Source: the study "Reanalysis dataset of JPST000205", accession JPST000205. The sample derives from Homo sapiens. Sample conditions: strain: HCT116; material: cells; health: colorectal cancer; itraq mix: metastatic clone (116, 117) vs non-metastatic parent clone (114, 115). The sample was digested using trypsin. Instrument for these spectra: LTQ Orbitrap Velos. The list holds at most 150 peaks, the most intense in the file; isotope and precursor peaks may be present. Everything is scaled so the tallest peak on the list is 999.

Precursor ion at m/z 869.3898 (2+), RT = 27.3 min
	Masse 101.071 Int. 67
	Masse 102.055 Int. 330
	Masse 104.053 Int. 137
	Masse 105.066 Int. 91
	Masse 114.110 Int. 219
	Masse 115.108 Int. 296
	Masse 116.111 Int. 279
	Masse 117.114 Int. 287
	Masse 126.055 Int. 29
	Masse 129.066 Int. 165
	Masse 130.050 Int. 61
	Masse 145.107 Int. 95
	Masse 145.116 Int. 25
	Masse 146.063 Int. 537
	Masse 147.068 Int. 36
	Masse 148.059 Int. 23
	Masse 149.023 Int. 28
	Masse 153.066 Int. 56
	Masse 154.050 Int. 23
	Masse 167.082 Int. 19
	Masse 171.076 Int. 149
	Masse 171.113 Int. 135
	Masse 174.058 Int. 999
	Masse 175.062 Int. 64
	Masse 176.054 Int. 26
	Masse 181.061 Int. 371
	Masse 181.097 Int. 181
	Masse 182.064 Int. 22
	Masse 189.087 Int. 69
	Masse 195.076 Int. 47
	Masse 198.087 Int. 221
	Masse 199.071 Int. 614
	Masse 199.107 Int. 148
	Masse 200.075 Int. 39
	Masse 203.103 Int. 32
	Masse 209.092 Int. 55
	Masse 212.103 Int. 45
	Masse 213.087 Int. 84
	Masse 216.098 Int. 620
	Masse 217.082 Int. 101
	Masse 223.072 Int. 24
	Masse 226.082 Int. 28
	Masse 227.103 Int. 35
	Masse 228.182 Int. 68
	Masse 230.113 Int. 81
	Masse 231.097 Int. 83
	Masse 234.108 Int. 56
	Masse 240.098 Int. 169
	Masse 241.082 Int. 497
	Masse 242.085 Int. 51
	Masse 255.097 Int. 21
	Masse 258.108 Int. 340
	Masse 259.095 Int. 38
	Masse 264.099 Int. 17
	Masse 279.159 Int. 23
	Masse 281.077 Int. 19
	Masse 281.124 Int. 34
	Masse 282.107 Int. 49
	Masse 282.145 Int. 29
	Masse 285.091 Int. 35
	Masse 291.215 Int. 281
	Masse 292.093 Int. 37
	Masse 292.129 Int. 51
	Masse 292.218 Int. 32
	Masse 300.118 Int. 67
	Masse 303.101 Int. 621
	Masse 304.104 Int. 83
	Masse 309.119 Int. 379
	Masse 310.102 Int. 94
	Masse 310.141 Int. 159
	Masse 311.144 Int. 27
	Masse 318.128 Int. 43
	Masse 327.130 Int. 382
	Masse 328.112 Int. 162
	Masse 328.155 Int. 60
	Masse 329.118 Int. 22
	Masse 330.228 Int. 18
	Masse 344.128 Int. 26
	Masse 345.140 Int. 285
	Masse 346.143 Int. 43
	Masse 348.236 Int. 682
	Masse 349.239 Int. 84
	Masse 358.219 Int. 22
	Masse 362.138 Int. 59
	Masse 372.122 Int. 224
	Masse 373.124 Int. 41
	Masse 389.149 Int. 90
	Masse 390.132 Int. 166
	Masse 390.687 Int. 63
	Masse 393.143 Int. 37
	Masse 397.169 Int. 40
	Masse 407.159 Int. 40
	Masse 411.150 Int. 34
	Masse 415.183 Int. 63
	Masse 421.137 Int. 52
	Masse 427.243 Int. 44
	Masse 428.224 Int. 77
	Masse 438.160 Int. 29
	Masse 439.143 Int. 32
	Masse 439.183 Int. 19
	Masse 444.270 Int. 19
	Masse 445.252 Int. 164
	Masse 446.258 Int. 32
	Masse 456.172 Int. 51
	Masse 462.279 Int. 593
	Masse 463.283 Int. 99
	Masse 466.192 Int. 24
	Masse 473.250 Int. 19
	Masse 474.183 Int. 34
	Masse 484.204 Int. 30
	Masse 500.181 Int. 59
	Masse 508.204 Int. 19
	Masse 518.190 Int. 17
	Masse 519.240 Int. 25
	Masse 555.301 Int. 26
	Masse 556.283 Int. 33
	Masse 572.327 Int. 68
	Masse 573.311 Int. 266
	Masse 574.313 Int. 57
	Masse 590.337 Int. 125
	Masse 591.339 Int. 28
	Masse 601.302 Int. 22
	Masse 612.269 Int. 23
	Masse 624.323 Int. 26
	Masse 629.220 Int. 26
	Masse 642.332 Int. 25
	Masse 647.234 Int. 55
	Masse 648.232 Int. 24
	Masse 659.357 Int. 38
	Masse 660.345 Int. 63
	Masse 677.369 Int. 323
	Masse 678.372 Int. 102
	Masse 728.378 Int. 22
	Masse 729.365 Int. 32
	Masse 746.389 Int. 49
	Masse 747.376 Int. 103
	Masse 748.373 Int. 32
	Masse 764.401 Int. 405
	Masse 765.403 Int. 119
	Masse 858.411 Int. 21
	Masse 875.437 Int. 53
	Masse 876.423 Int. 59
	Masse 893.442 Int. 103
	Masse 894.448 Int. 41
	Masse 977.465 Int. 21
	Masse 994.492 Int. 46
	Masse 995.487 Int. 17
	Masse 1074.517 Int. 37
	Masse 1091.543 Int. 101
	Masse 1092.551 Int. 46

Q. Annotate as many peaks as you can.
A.
- 291.215: y1
- 348.236: y2
- 462.279: y3
- 590.337: y4
- 677.369: y5
- 764.401: y6
- 893.442: y7
- 994.492: y8
- 1091.543: y9
- 174.058: b1
- 303.101: b2
- 390.132: b3
- 518.190: b4
- 647.234: b5
- 330.228: y2-H2O
- 444.270: y3-H2O
- 445.252: y3-NH3
- 572.327: y4-H2O
- 573.311: y4-NH3
- 659.357: y5-H2O
- 660.345: y5-NH3
- 746.389: y6-H2O
- 747.376: y6-NH3
- 875.437: y7-H2O
- 876.423: y7-NH3
- 977.465: y8-NH3
- 1074.517: y9-NH3
- 285.091: b2-H2O
- 372.122: b3-H2O
- 500.181: b4-H2O
- 629.220: b5-H2O
- 146.063: a1
- 362.138: a3
- 171.113: int(PT-CO)
- 181.097: int(PT-H2O)
- 189.087: int(ES-CO)
- 198.087: int(SQ-H2O)
- 199.071: int(ES-H2O)
- 199.107: int(PT)
- 203.103: int(TE-CO)
- 209.092: int(EP-H2O)
- 213.087: int(TE-H2O)
- 216.098: int(SQ)
- 217.082: int(ES)
- 227.103: int(EP)
- 230.113: int(QE-CO)
- 231.097: int(TE)
- 240.098: int(QE-H2O)
- 258.108: int(QE)
- 300.118: int(TES-H2O)
- 318.128: int(TES)
- 327.130: int(ESQ-H2O)
- 345.140: int(ESQ)
- 415.183: int(PTES)
- 474.183: int(ESQE)
- 101.071: Q immonium
- 102.055: E immonium
- 104.053: M immonium
- 114.110: reporter
- 115.108: reporter
- 116.111: reporter
- 117.114: reporter
- 147.068: a1+i
- 175.062: b1+i
- 200.075: int(ES-H2O)+i
- 292.218: y1+i
- 304.104: b2+i
- 346.143: int(ESQ)+i
- 349.239: y2+i
- 373.124: b3-H2O+i
- 446.258: y3-NH3+i
- 463.283: y3+i
- 574.313: y4-NH3+i
- 591.339: y4+i
- 648.232: b5+i
- 678.372: y5+i
- 748.373: y6-NH3+i
- 765.403: y6+i
- 894.448: y7+i
- 995.487: y8+i
- 1092.551: y9+i

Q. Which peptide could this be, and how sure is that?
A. [Acetyl]-MESQEPTESSQNGK[iTRAQ4plex] [99%]

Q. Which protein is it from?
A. ADP-sugar pyrophosphatase (NUDT5, Q9UKK9), residues 1 to 14.

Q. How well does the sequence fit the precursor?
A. Calculation gives m/z 869.3895, hence an error of +0.3 ppm.

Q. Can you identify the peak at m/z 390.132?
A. m/z 390.132: b3, the first 3 residues (MES), charge 1+.

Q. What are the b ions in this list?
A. b1, b2, b3, b4 and b5.